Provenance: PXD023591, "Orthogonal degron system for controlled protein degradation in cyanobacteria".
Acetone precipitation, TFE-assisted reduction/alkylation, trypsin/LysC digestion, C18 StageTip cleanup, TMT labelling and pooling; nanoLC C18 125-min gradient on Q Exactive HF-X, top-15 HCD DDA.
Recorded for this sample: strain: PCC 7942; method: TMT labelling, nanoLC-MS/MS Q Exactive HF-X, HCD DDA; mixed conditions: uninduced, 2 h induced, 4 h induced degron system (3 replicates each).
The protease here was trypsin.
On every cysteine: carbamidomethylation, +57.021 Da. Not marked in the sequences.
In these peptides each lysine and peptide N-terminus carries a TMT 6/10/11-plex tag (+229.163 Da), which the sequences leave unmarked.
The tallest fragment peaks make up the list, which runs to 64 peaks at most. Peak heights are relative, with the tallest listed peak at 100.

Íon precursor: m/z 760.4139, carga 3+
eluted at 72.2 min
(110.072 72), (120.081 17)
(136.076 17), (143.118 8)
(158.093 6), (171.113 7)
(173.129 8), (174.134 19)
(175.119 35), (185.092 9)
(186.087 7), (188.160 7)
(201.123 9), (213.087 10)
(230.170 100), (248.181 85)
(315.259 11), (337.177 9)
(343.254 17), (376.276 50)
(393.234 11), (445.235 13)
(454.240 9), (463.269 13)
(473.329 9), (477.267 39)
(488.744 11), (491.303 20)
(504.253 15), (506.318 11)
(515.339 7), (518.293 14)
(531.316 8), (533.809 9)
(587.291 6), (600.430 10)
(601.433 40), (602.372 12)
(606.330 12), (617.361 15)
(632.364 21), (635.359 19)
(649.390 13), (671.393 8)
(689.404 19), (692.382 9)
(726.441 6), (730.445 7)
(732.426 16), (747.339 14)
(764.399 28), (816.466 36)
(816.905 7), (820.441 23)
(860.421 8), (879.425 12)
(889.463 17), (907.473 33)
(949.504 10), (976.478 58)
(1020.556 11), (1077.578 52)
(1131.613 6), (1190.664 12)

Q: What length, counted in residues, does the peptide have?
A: 17 residues in total.

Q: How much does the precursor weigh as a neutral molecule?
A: 2278.220 Da, the result of (m/z minus 1.00728) times 3.

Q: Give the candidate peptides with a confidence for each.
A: YIEGQSIGIIPDGTDDK
Certainty: 0.99

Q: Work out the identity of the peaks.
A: y1 at 376.276, y2 at 491.303, y3 at 606.330, y5 at 764.399, y6 at 879.425, y7 at 976.478, y7 2+ at 488.744, b1 at 393.234, b2 at 506.318, b3 at 635.359, b4 at 692.382, b5 at 820.441, b6 at 907.473, b7 at 1020.556, b8 at 1077.578, b9 at 1190.664, b6-H2O at 889.463, Y immonium at 136.076, whole tag at 230.170

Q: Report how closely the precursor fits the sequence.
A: The theoretical m/z is 760.4106, which gives an error of +4.4 ppm.